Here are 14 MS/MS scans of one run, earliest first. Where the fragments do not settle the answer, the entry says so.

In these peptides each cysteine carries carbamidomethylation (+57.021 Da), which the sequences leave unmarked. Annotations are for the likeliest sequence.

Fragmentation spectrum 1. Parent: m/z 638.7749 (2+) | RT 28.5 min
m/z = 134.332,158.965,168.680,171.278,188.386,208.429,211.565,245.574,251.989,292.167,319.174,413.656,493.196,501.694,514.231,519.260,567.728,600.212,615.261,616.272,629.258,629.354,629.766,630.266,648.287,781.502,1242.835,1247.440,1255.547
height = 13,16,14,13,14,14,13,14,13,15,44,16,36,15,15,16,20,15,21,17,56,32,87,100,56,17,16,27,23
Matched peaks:
y3+ +SGR: 319.174
y5+ +AE: 519.260
y6+ +E: 648.287
y9++ +AE[Cation:Na]D: 493.196
b2+ +YK: 292.167
b4+ +AE[Cation:Na]: 514.231
b5+ +D: 629.258
prec-H2O++: 629.766
prec-NH3++: 630.266
ID: YKAEDEAESGR with a sodium ion in place of a proton (+21.982 Da); the site is not settled
Match probability: 90%
Other contenders: -

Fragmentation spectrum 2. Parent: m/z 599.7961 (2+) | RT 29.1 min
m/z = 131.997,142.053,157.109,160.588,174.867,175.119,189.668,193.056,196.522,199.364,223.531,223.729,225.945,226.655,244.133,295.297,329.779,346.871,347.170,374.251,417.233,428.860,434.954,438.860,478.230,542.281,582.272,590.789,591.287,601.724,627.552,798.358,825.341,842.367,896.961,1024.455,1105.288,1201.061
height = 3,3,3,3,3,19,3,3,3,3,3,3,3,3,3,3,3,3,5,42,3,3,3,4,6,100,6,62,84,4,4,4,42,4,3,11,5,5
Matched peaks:
y1+ +R: 175.119
y3+ +KA: 374.251
y7+: 842.367
y8++ +I: 478.230
y9++ +K: 542.281
b2+ +DK: 244.133
b7+: 825.341
b9+ +KA: 1024.455
y1-H2O+: 157.109
y6-H2O++: 347.170
prec-H2O++: 590.789
prec-NH3++: 591.287
ID: DKIMEADKAR + a sodium ion in place of a proton (+21.982 Da) (site open)
Match probability: 70%
Other contenders: -

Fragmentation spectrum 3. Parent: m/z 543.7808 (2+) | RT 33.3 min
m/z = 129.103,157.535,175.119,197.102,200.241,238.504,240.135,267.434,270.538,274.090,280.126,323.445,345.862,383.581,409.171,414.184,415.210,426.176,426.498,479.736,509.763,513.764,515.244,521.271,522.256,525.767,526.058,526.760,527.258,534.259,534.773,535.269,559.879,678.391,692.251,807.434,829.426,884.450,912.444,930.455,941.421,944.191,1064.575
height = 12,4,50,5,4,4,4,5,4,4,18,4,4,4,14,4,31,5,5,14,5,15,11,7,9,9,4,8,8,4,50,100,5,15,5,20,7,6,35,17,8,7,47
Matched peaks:
y1+ +R: 175.119
y5+: 678.391
y6+ +E: 807.434
y7++ +E[Cation:Na]: 479.736
b2+ +KE[Cation:Na]: 280.126
b3+ +E: 409.171
b7+: 912.444
a7+: 884.450
prec-H2O++: 534.773
prec-NH3++: 535.269
ID: KEEVLYQR plus a sodium ion in place of a proton (+21.982 Da), site not determined
Match probability: 90%
Other contenders: -

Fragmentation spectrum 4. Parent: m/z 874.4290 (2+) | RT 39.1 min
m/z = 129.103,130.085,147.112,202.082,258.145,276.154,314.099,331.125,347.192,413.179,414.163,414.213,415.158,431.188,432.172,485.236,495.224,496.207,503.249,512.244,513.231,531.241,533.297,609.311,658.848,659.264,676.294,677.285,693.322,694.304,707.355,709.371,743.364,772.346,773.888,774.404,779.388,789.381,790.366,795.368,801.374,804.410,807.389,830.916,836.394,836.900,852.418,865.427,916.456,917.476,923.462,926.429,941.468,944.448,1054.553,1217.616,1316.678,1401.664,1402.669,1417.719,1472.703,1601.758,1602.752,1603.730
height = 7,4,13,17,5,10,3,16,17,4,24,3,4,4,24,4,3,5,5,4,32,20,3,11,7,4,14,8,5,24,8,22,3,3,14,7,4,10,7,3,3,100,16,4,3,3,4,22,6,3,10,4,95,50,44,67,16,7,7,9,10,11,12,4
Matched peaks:
y1+ +K: 147.112
y2+ +E: 276.154
y3+ +A: 347.192
y5+ +SV: 533.297
y7+ +SS: 707.355
y8+ +P: 804.410
y9+ +H: 941.468
y10+ +I: 1054.553
y11+ +Y: 1217.616
y11++: 609.311
y12+ +V: 1316.678
y12++: 658.848
y13++ +T: 709.371
y14++ +Q[Deamidated]: 773.888
y15++ +N: 830.916
b2+ +SN: 202.082
b3+ +Q[Deamidated]: 331.125
b4+ +T: 432.172
b5+ +V: 531.241
b6+ +Y: 694.304
b7+ +I: 807.389
b8+ +H: 944.448
b13+: 1401.664
b14+ +A: 1472.703
b15+ +E: 1601.758
b15++: 801.374
y1-H2O+: 129.103
y1-NH3+: 130.085
y2-H2O+: 258.145
y9-H2O+: 923.462
b3-NH3+: 314.099
b4-H2O+: 414.163
b5-H2O+: 513.231
b6-H2O+: 676.294
b7-H2O+: 789.381
b7-NH3+: 790.366
b8-H2O+: 926.429
b9-H2O++: 512.244
a5+: 503.249
a7+: 779.388
a8+: 916.456
prec-H2O++: 865.427
internal YIH: 414.213
b13+ isotope: 1402.669
b15+ isotope: 1602.752
ID: SNQ[Deamidated]TVYIHPSSSVAEK
Match probability: 99%
Other contenders: -

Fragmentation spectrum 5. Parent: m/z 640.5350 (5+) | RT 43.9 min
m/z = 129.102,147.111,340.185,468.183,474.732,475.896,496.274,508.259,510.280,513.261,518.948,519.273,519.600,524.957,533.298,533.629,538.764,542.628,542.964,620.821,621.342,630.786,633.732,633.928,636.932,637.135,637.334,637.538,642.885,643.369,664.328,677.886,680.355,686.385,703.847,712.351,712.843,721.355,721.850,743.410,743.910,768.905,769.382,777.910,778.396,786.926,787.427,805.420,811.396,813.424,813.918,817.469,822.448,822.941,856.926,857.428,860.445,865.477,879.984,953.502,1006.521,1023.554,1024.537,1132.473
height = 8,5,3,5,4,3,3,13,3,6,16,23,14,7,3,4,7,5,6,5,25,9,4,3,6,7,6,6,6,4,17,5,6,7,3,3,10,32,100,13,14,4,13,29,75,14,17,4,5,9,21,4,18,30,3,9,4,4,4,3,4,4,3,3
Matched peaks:
y1+ +K: 147.111
y10++: 620.821
y11++ +S: 664.328
y12++ +N[Deamidated]: 721.850
y13++ +L: 778.396
y14++ +A: 813.918
y15++ +S: 857.428
b4+: 508.259
b5+ +L: 621.342
b7+ +PV: 817.469
b11++: 642.885
b12++ +S: 686.385
b13++ +N: 743.410
b14++ +S: 786.926
b14+++: 524.957
b15++ +A: 822.448
y1-H2O+: 129.102
y12-H2O++: 712.843
y13-H2O++: 769.382
b12-NH3++: 677.886
b14-H2O++: 777.910
b15-H2O++: 813.424
prec-H2O^5: 636.932
prec-NH3^5: 637.135
internal PLE: 340.185
prec-NH3^5 isotope: 637.334
prec-NH3^5 2nd isotope: 637.538
b13++ isotope: 743.910
b14++ isotope: 787.427
ID: KTMFLPVKPLESNSALN[Deamidated]SQNEHTEVQKK
Match probability: 40%
Other contenders: KTMFLPVKPLESN[Deamidated]SALNSQNEHTEVQKK, probability 5%; KTMFLPVKPLESNSALNSQ[Deamidated]NEHTEVQKK, probability 5%

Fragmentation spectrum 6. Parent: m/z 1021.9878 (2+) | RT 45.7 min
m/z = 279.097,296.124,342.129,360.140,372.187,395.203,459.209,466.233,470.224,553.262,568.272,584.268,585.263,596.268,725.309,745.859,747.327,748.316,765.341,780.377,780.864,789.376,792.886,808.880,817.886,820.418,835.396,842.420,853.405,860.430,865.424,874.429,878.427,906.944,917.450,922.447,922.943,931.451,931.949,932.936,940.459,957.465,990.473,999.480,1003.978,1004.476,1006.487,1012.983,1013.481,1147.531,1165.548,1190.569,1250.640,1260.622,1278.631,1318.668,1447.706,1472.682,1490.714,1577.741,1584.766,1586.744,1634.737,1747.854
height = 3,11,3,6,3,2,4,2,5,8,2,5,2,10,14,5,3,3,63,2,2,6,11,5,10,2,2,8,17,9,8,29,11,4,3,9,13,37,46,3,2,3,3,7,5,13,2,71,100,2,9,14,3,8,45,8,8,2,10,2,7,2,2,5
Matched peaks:
y2+ +NY: 296.124
y4+ +GL: 466.233
y5+ +S: 553.262
y7+ +PD: 765.341
y8+ +L: 878.427
y9+ +Q: 1006.487
y11+ +PS: 1190.569
y12+ +K: 1318.668
y13+ +E: 1447.706
y14+ +H: 1584.766
y14++: 792.886
y15++ +V: 842.420
y16++ +E: 906.944
y17++ +T: 957.465
b3+ +ETE: 360.140
b4+ +V: 459.209
b5+ +H: 596.268
b6+ +E: 725.309
b7+ +K: 853.405
b10+ +PSQ: 1165.548
b11+ +L: 1278.631
b13+ +PD: 1490.714
b13++: 745.859
b14+ +S: 1577.741
b14++: 789.376
b15++ +G: 817.886
b16+ +L: 1747.854
b16++: 874.429
b17++ +N: 931.451
y2-NH3+: 279.097
y7-H2O+: 747.327
y7-NH3+: 748.316
b3-H2O+: 342.129
b7-H2O+: 835.396
b10-H2O+: 1147.531
b11-H2O+: 1260.622
b14-H2O++: 780.377
b14-NH3++: 780.864
b15-H2O++: 808.880
b16-H2O++: 865.424
b17-H2O++: 922.447
b17-NH3++: 922.943
a5+: 568.272
a11+: 1250.640
prec-H2O++: 1012.983
prec-NH3++: 1013.481
internal SGLN: 372.187
internal HEK: 395.203
internal PDSGL: 470.224
internal PDSGLN: 584.268
b17++ isotope: 931.949
ID: ETEVHEKPSQLPDSGLNY
Match probability: 99%
Other contenders: -

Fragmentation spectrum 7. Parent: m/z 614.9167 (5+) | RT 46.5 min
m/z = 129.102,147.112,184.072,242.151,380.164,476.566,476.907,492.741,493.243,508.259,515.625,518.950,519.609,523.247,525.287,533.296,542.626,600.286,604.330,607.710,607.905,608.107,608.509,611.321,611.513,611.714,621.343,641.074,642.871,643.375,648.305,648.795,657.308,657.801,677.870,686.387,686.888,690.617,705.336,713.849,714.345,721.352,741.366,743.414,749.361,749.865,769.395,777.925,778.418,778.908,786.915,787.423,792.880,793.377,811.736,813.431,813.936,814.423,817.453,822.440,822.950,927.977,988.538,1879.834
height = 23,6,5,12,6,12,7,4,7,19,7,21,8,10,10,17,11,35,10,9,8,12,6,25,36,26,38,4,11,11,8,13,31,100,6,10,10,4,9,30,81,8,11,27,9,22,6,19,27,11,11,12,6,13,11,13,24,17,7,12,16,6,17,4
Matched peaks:
y1+ +K: 147.112
y5+: 604.330
y8++ +NEH: 492.741
y10++ +SQ: 600.286
y11++ +N[Deamidated]: 657.801
y12++ +L: 714.345
y12+++: 476.566
y13++ +A: 749.865
y14++ +S: 793.377
b4+: 508.259
b5+ +L: 621.343
b7+ +PV: 817.453
b11++: 642.871
b12++ +S: 686.387
b13++ +N: 743.414
b14++ +S: 786.915
b15++ +A: 822.440
y1-H2O+: 129.102
y11-H2O++: 648.795
y12-H2O++: 705.336
b12-NH3++: 677.870
b14-H2O++: 777.925
b14-NH3++: 778.418
b15-H2O++: 813.431
b15-NH3++: 813.936
b17-NH3++: 927.977
prec-H2O^5: 611.321
prec-NH3^5: 611.513
internal TMF: 380.164
prec-NH3^5 isotope: 611.714
b11++ isotope: 643.375
b12++ isotope: 686.888
b14++ isotope: 787.423
ID: KTMFLPVKPLESNSALN[Deamidated]SQNEHTEVQK
Match probability: 80%
Other contenders: KTMFLPVKPLESNSALNSQ[Deamidated]NEHTEVQK, probability 5%

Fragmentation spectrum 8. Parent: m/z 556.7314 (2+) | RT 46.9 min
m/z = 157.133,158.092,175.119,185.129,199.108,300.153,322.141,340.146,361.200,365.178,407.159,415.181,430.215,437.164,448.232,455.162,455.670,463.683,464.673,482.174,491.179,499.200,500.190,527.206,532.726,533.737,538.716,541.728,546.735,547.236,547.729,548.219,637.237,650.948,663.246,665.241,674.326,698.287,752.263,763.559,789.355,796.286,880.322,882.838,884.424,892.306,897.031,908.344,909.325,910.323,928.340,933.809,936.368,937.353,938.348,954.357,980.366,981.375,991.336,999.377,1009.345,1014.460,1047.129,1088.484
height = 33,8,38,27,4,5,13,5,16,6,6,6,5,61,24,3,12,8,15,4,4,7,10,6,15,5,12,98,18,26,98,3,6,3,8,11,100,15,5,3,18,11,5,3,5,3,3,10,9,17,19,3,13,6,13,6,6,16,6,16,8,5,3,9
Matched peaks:
y1+ +R: 175.119
y2+ +W: 361.200
y3+ +S: 448.232
y5+ +PE[Cation:Al]: 698.287
y6++ +D: 407.159
y7+ +D: 928.340
y7++: 464.673
y8+ +A: 999.377
y8++: 500.190
b2+ +LA: 185.129
b3+ +D: 300.153
b4+ +D: 415.181
b6+ +PE[Cation:Al]: 665.241
b7+ +S: 752.263
b8+ +W: 938.348
y1-NH3+: 158.092
y3-H2O+: 430.215
y6-NH3+: 796.286
y7-H2O+: 910.323
y7-H2O++: 455.670
y8-H2O+: 981.375
a2+: 157.133
a6+: 637.237
prec-H2O++: 547.729
prec-NH3++: 548.219
ID: LADDPESWR with an aluminium ion in place of three protons (+23.958 Da) (unlocalised)
Match probability: 90%
Other contenders: -

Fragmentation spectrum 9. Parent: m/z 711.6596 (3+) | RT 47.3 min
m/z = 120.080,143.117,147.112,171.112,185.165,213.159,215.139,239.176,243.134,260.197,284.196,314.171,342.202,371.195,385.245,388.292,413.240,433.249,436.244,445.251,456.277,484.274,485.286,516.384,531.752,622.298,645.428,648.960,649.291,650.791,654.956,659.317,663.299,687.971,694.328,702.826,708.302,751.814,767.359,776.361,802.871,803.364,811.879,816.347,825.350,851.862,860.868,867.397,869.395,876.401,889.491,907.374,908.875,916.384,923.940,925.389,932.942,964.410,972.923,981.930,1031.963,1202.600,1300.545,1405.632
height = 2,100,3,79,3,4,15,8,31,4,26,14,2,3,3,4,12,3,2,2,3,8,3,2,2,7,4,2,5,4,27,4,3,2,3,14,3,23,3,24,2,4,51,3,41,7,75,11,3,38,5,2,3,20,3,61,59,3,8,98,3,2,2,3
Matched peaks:
y1+ +K: 147.112
y2+ +L: 260.197
y3+ +K: 388.292
y4+ +K: 516.384
y5+ +E: 645.428
y7+ +ED: 889.491
y7++: 445.251
y10+ +S[Phospho]ED: 1300.545
y10++: 650.791
y11++ +D: 708.302
y12++ +S: 751.814
y13++ +F: 825.350
y14++ +A: 860.868
y15++ +E: 925.389
y16++ +L: 981.930
y16+++: 654.956
b2+ +AV: 171.112
b3+ +L: 284.196
b4+ +E: 413.240
b5+ +A: 484.274
y7-H2O++: 436.244
y10-H3PO4+: 1202.600
y11-H3PO4++: 659.317
y12-H3PO4++: 702.826
y13-H3PO4++: 776.361
y13-H2O++: 816.347
y14-H3PO4++: 811.879
y14-H2O++: 851.862
y15-H3PO4++: 876.401
y15-H2O++: 916.384
y16-H3PO4++: 932.942
y16-H2O++: 972.923
a2+: 143.117
a4+: 385.245
internal VL-CO: 185.165
internal VL: 213.159
internal LE-CO: 215.139
internal LE: 243.134
internal LEA: 314.171
internal VLE: 342.202
imm(F): 120.080
ID: AVLEAFSDS[Phospho]EDEDEKKLK
Match probability: 95%
Other contenders: -

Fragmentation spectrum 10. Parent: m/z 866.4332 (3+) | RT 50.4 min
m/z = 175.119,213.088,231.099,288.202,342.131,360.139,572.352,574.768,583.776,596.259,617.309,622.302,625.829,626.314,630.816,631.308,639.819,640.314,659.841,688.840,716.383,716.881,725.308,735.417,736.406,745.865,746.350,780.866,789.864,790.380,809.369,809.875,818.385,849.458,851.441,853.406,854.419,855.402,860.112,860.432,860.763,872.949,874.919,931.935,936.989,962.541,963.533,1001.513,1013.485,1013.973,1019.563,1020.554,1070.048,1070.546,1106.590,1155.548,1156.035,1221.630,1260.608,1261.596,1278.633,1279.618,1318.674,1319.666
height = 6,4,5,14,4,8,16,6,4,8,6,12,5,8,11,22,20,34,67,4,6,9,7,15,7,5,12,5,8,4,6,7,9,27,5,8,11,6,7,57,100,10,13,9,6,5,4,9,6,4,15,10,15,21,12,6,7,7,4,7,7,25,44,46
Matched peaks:
y1+ +R: 175.119
y2+ +I: 288.202
y5+ +GLN: 572.352
y6+ +Y: 735.417
y7+ +N: 849.458
y8+ +L: 962.541
y9+ +G: 1019.563
y10+ +S: 1106.590
y11+ +D: 1221.630
y12+ +P: 1318.674
y12++: 659.841
y13++ +L: 716.383
y16++ +PSQ[Deamidated]: 872.949
y17++ +K: 936.989
y18++ +E: 1001.513
y19++ +H: 1070.048
b2+ +ET: 231.099
b3+ +E: 360.139
b5+ +VH: 596.259
b6+ +E: 725.308
b7+ +K: 853.406
b10++ +PSQ[Deamidated]: 583.776
b11+ +L: 1279.618
b11++: 640.314
b12++ +P: 688.840
b13++ +D: 746.350
b14++ +S: 789.864
b15++ +G: 818.385
b16++ +L: 874.919
b17++ +N: 931.935
b18++ +Y: 1013.485
b21++ +GLN: 1155.548
b2-H2O+: 213.088
b3-H2O+: 342.131
b10-H2O++: 574.768
b11-H2O+: 1261.596
b11-H2O++: 631.308
b14-H2O++: 780.866
b15-H2O++: 809.369
b15-NH3++: 809.875
prec-H2O+++: 860.432
prec-NH3+++: 860.763
y13++ isotope: 716.881
y19++ isotope: 1070.546
ID: ETEVHEKPSQ[Deamidated]LPDSGLNYGLNIR
Match probability: 95%
Other contenders: -

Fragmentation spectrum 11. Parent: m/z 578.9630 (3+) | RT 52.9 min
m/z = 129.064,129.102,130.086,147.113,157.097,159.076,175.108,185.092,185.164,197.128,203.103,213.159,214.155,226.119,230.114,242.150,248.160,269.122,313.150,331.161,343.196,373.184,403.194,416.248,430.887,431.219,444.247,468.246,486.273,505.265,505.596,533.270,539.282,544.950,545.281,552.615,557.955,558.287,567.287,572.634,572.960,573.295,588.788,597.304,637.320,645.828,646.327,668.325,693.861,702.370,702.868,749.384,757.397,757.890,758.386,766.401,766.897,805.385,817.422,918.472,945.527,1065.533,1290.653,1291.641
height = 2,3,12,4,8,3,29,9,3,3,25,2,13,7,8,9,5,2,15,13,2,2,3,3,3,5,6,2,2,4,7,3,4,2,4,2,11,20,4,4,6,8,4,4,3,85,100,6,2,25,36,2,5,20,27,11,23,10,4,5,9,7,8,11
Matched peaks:
y1+ +K: 147.113
y2+ +T: 248.160
y4+ +GY: 468.246
y5+ +A: 539.282
y6+ +E: 668.325
y7+ +H: 805.385
y7++: 403.194
y8+ +L: 918.472
y9+ +F: 1065.533
y9++: 533.270
y10++ +Q: 597.304
y11+ +P: 1290.653
y11++: 645.828
y12++ +L: 702.370
y13++ +Q: 766.401
y14+++ +T: 544.950
b2+ +TT: 203.103
b3+ +Q: 331.161
b4+ +L: 444.247
y1-H2O+: 129.102
y1-NH3+: 130.086
y10-NH3++: 588.788
y11-NH3++: 637.320
y12-NH3++: 693.861
y13-H2O++: 757.397
y13-NH3++: 757.890
b2-H2O+: 185.092
b3-H2O+: 313.150
a2+: 175.108
a4+: 416.248
prec-H2O+++: 572.634
prec-NH3+++: 572.960
internal AG: 129.064
internal QL-CO: 214.155
internal PQ: 226.119
internal TQ: 230.114
internal QL: 242.150
internal TQL: 343.196
internal LPQF: 486.273
y14+++ isotope: 545.281
prec-NH3+++ isotope: 573.295
y11++ isotope: 646.327
y12++ isotope: 702.868
y13-NH3++ isotope: 758.386
y13++ isotope: 766.897
ID: TTQLPQFLHEAGYTK selected as M+1
Match probability: 80%
Other contenders: TTQLPQ[Deamidated]FLHEAGYTK, probability 5%

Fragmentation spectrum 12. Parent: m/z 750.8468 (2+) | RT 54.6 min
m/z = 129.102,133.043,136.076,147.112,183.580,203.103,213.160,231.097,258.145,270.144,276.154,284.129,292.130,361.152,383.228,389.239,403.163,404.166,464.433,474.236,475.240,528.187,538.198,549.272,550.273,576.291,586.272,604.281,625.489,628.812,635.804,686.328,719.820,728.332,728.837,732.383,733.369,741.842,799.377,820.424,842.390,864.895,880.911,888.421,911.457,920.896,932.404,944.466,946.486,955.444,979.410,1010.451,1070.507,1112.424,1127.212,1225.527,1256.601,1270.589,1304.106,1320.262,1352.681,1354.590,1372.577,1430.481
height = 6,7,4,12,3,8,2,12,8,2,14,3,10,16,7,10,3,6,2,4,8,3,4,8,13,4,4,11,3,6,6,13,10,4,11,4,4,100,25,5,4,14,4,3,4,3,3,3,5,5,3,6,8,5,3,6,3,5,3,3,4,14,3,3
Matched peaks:
y1+ +K: 147.112
y2+ +E: 276.154
y3+ +I: 389.239
y4+ +C: 549.272
y7+ +ASL: 820.424
y9+ +D[Cation:Na]L: 1070.507
y11+ +AE: 1270.589
y11++: 635.804
y12++ +T: 686.328
b2+ +ET: 231.097
b11+: 1225.527
b12+ +E: 1354.590
y1-H2O+: 129.102
y2-H2O+: 258.145
b3-H2O+: 284.129
a2+: 203.103
prec-H2O++: 741.842
internal SLC: 361.152
internal CIE: 403.163
internal SLCI: 474.236
imm(C(cam)): 133.043
ID: ETAEDLASLCIEK plus a sodium ion in place of a proton (+21.982 Da), site not determined
Match probability: 90%
Other contenders: -

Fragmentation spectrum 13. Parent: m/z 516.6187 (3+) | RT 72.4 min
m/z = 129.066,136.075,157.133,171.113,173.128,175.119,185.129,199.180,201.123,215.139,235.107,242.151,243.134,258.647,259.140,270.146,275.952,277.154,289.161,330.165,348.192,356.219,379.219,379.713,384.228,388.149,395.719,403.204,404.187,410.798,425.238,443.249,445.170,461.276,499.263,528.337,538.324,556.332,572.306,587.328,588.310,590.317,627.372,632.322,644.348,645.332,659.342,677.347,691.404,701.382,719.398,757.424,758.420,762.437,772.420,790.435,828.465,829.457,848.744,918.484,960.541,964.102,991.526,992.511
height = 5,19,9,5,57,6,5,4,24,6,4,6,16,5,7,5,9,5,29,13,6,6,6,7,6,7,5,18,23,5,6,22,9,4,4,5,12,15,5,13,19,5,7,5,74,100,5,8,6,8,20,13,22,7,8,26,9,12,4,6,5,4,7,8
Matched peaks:
y1+ +R: 175.119
y2+ +N: 289.161
y3+ +N[Deamidated]: 404.187
y4++ +L: 259.140
y5+ +A: 588.310
y6+ +G: 645.332
y7+ +L: 758.420
y7++: 379.713
y8+ +A: 829.457
y9+ +Y: 992.511
b2+ +SL: 201.123
b3+ +E: 330.165
b4+ +L: 443.249
b5+ +L: 556.332
b6+ +Y: 719.398
b7+ +A: 790.435
b9+ +LG: 960.541
y4-H2O+: 499.263
b4-H2O+: 425.238
b5-H2O+: 538.324
b6-H2O+: 701.382
b7-H2O+: 772.420
a2+: 173.128
a5+: 528.337
a6+: 691.404
a7+: 762.437
internal GA: 129.066
internal AL-CO: 157.133
internal LG: 171.113
internal AL: 185.129
internal LE-CO: 215.139
internal YA: 235.107
internal ALG: 242.151
internal LE: 243.134
internal LY: 277.154
internal LYA: 348.192
internal LEL: 356.219
internal LLYA: 461.276
imm(Y): 136.075
ID: SLELLYALGALN[Deamidated]NR
Match probability: 85%
Other contenders: -

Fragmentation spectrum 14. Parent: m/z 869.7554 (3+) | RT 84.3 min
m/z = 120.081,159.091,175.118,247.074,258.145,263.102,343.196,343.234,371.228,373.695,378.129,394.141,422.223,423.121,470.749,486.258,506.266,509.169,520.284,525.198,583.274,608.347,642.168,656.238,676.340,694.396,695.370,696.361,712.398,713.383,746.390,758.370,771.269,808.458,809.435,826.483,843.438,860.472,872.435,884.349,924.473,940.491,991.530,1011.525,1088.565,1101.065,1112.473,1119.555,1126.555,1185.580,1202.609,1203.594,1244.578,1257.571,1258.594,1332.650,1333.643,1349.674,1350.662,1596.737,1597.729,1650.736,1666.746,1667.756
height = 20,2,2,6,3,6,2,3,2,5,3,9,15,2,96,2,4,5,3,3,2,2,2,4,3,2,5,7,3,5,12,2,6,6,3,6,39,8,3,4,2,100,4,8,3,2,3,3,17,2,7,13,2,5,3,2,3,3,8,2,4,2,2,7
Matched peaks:
y1+ +R: 175.118
y4+ +TLM: 520.284
y6+ +PE: 746.390
y6++: 373.695
y7+ +P: 843.438
y7++: 422.223
y8+ +P: 940.491
y8++: 470.749
y9+ +A: 1011.525
y9++: 506.266
y10+ +D: 1126.555
y14+: 1666.746
b3+ +SLG: 258.145
b4+ +I: 371.228
b5+ +N[Deamidated]: 486.258
b7+ +NL: 713.383
b10+ +LDF: 1088.565
b11+ +D: 1203.594
b12+ +F: 1350.662
b14+ +MD: 1596.737
b15+ +A: 1667.756
b6-NH3+: 583.274
b7-H2O+: 695.370
b7-NH3+: 696.361
b8-H2O+: 808.458
b8-NH3+: 809.435
b9-NH3+: 924.473
b11-H2O+: 1185.580
b12-H2O+: 1332.650
b12-NH3+: 1333.643
b15-NH3+: 1650.736
a4+: 343.234
internal MD: 247.074
internal DF: 263.102
internal DFD: 378.129
internal DFM: 394.141
internal DFMD: 509.169
internal DFDF: 525.198
imm(F): 120.081
b14+ isotope: 1597.729
ID: SLGIN[Deamidated]NLLDFDFMDAPPPETLMR
Match probability: 95%
Other contenders: SLGINN[Deamidated]LLDFDFMDAPPPETLMR, probability 5%

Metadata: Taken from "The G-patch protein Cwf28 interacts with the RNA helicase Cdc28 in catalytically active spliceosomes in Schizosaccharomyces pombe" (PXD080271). The sample analysed here came from Schizosaccharomyces pombe. enzyme=trypsin. Fragment spectra were generated by HCD and measured on LTQ Orbitrap Elite.